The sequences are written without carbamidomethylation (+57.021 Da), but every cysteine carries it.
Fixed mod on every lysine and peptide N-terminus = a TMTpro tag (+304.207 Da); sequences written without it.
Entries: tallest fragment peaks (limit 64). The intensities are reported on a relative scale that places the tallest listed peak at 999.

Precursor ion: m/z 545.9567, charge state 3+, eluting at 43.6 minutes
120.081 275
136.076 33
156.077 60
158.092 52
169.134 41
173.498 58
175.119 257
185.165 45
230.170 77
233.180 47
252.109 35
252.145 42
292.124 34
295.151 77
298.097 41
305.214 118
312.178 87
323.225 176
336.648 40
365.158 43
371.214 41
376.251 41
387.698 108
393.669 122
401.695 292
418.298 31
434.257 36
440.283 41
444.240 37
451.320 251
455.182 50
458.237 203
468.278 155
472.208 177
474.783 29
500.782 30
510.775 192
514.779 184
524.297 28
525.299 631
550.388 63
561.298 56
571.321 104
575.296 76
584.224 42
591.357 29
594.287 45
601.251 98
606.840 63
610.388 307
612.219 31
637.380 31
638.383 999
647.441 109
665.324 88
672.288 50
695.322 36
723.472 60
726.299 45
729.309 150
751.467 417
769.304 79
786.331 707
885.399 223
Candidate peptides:
1) YGLLVGGAECHR (confidence 99%)
Modified residues: only the fixed ones
Calculated monoisotopic mass: 1634.8524 Da
Explained intensity: 62%
Bonds covered: 11 of 11
Protein's organism: Rattus norvegicus
Neutral mass: 1634.848 Da
Marked peaks:
imm. Y	136.076
y1-NH3	158.092
y1	175.119
y4-H2O^2+	292.124
y2-NH3	295.151
internal-CH	298.097
intact tag	305.214
y2	312.178
y5^2+	336.648
y6^2+	365.158
y7^2+	393.669
a1	440.283
y3-NH3	455.182
b1	468.278
y3	472.208
b2	525.299
y4-NH3	584.224
y4	601.251
a3	610.388
b3	638.383
y5	672.288
a4	723.472
y6	729.309
b4	751.467
y7-NH3	769.304
y7	786.331
y8	885.399

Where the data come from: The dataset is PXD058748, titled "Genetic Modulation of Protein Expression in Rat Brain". Biological source: Rattus norvegicus. The sample: material: whole brain. The sample was digested using trypsin. Instrument: Orbitrap Fusion (fragmentation by HCD).